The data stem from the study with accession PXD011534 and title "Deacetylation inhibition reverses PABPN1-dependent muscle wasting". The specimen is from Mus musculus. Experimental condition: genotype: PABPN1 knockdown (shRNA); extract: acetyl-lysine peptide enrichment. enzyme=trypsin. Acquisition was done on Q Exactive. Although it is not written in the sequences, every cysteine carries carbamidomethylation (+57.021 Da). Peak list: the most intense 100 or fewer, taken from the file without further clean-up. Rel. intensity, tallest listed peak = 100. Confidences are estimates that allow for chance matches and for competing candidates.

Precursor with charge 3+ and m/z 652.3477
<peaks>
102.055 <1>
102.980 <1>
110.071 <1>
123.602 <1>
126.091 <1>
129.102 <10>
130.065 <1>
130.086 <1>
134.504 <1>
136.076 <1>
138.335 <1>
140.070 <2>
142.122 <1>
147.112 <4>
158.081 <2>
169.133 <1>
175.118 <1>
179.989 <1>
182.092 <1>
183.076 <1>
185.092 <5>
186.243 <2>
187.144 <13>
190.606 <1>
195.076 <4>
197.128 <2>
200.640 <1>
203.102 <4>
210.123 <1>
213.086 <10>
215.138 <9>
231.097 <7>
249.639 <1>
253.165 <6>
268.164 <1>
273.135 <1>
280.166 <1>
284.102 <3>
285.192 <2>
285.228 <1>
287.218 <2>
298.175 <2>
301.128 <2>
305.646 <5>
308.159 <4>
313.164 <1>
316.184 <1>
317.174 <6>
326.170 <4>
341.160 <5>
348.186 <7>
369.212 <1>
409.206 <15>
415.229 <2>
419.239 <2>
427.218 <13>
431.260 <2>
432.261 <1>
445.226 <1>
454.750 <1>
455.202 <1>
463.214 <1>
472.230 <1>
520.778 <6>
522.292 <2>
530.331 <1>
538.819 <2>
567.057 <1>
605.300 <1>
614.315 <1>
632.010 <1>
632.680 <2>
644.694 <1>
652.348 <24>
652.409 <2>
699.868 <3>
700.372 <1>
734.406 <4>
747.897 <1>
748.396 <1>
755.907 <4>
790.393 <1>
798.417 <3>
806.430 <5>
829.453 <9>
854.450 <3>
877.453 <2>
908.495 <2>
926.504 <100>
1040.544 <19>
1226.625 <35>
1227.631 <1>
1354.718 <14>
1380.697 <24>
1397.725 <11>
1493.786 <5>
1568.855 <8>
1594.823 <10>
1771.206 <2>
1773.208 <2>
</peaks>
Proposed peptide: ETITLK[Carbamyl]WNPPLRDGGSK
Assignment confidence: 0.90
Molecular formula: C86H139N25O27
Mass error: -3.0 ppm
Backbone bonds with an ion: 11 of 16
From protein: Titin (Ttn, A2ASS6)
Position in protein: 29658-29674
Taxon: Mus musculus
Observed mass: 1954.021 Da
Fragment matches: 147.112 (y1+), 348.186 (y4+), 463.214 (y5+), 829.453 (y8+), 415.229 (y8++), 926.504 (y9+), 1040.544 (y10+), 520.778 (y10++), 1226.625 (y11+), 1397.725 (y12+), 755.907 (y13++), 806.430 (y14++), 231.097 (b2+), 445.226 (b4+), 129.102 (y1-H2O+), 130.086 (y1-NH3+), 908.495 (y9-H2O+), 454.750 (y9-H2O++), 605.300 (y11-NH3++), 1380.697 (y12-NH3+), 1493.786 (y13-NH3+), 1594.823 (y14-NH3+), 213.086 (b2-H2O+), 326.170 (b3-H2O+), 427.218 (b4-H2O+), 102.055 (a1+), 203.102 (a2+), 316.184 (a3+), 652.348 (p+++), 187.144 (TI-CO internal), 197.128 (TI-H2O internal), 215.138 (TI internal), 273.135 (WN-CO internal), 285.192 (LK[Carbamyl] internal), 301.128 (WN internal), 472.230 (K[Carbamyl]WN internal), 1227.631 (y11+ iso1)